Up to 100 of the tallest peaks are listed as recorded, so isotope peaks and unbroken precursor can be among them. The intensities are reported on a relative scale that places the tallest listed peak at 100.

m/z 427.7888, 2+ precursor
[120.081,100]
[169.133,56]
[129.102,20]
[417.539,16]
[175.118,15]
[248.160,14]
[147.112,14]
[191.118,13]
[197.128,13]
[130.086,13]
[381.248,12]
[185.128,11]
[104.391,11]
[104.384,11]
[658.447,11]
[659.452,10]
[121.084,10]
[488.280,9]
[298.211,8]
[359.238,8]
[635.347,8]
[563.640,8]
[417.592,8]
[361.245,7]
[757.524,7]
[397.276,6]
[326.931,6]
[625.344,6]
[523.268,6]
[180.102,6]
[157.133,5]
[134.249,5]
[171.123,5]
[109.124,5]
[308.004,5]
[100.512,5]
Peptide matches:
  PVLALLTK (0.99)
Modifications: none
Chemical formula: C41H75N9O10
Share of listed intensity explained: 35%
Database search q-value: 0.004
Source protein: Probable GTP-binding protein EngB (engB, Q7WR92)
Measured neutral mass: 853.563 Da
Peak assignments: 129.102: y1-H2O, 130.086: y1-NH3, 147.112: y1, 169.133: a2, 197.128: b2, 248.160: y2, 298.211: int LAL, 361.245: y3, 381.248: b4, 658.447: y6

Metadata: The sample material stems from Bordetella bronchiseptica. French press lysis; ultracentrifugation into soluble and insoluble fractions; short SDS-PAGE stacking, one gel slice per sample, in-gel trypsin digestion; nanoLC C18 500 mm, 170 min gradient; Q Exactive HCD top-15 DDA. Conditions of this sample: material: cells; medium: Stainer-Scholte medium. Protease for the digest: trypsin. Note that the instrument was Q Exactive.